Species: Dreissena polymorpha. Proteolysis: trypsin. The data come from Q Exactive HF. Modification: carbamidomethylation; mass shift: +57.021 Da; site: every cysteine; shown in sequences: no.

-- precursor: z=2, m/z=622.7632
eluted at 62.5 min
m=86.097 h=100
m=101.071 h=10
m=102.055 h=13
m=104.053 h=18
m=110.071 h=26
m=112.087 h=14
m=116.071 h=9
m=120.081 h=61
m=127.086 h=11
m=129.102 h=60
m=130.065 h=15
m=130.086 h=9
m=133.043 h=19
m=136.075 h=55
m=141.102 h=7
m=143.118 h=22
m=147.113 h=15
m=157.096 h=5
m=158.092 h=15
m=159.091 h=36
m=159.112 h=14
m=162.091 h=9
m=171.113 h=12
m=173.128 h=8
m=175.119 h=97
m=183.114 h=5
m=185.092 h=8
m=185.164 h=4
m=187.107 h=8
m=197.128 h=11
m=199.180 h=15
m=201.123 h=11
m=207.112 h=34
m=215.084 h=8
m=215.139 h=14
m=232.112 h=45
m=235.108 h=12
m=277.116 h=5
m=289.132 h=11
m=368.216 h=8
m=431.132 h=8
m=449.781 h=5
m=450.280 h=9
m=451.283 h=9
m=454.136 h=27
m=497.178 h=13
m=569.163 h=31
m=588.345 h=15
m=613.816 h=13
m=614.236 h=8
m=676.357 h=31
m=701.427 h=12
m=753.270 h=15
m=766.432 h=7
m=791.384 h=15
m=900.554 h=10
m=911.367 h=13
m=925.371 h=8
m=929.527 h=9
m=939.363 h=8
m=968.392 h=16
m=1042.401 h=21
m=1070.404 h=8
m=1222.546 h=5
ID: CVGDDIAWMR plus a sodium ion in place of a proton (+21.982 Da), site not determined (90%)
Measured neutral mass: 1243.512 Da
Peak labels:
m=86.097 h=100 <Imm-L/I>
m=101.071 h=10 <none>
m=102.055 h=13 <none>
m=104.053 h=18 <Imm-M>
m=110.071 h=26 <none>
m=112.087 h=14 <Imm-R-NH3>
m=116.071 h=9 <none>
m=120.081 h=61 <none>
m=127.086 h=11 <none>
m=129.102 h=60 <int VG-CO>
m=130.065 h=15 <none>
m=130.086 h=9 <none>
m=133.043 h=19 <a1>
m=136.075 h=55 <none>
m=141.102 h=7 <none>
m=143.118 h=22 <none>
m=147.113 h=15 <none>
m=157.096 h=5 <int VG>
m=158.092 h=15 <y1-NH3>
m=159.091 h=36 <Imm-W>
m=159.112 h=14 <none>
m=162.091 h=9 <none>
m=171.113 h=12 <none>
m=173.128 h=8 <none>
m=175.119 h=97 <y1>
m=183.114 h=5 <none>
m=185.092 h=8 <none>
m=185.164 h=4 <none>
m=187.107 h=8 <none>
m=197.128 h=11 <none>
m=199.180 h=15 <none>
m=201.123 h=11 <none>
m=207.112 h=34 <none>
m=215.084 h=8 <none>
m=215.139 h=14 <none>
m=232.112 h=45 <a2>
m=235.108 h=12 <none>
m=277.116 h=5 <none>
m=289.132 h=11 <a3>
m=368.216 h=8 <none>
m=431.132 h=8 <none>
m=449.781 h=5 <none>
m=450.280 h=9 <none>
m=451.283 h=9 <none>
m=454.136 h=27 <b4>
m=497.178 h=13 <none>
m=569.163 h=31 <b5>
m=588.345 h=15 <none>
m=613.816 h=13 <none>
m=614.236 h=8 <none>
m=676.357 h=31 <y5>
m=701.427 h=12 <none>
m=753.270 h=15 <none>
m=766.432 h=7 <none>
m=791.384 h=15 <y6>
m=900.554 h=10 <none>
m=911.367 h=13 <y7-NH3>
m=925.371 h=8 <none>
m=929.527 h=9 <none>
m=939.363 h=8 <b8>
m=968.392 h=16 <y8-NH3>
m=1042.401 h=21 <none>
m=1070.404 h=8 <b9>
m=1222.546 h=5 <none>